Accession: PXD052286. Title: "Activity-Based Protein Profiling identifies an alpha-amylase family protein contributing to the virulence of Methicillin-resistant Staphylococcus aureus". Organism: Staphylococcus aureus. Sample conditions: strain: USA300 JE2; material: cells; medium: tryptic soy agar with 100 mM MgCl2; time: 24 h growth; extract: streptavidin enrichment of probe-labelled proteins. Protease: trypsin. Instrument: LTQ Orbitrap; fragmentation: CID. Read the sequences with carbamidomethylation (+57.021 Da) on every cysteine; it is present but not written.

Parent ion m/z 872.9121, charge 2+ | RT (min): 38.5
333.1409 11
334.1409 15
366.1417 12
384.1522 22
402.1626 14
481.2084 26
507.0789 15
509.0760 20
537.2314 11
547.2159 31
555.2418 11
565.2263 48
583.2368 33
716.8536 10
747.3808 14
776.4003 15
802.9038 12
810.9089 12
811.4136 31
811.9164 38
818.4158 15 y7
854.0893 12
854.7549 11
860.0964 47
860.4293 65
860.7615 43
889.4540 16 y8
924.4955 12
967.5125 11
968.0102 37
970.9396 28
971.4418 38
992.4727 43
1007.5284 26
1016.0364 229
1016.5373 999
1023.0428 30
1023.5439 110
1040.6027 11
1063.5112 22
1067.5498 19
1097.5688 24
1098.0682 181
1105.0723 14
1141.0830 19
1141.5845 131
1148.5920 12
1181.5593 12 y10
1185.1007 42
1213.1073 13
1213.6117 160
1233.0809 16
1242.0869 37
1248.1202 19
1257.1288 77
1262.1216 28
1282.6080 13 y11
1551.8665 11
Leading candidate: ELGYTYEADGATWLR (prob. 0.90)
Bonds covered: 4 of 14
Precursor neutral mass: 1743.810 Da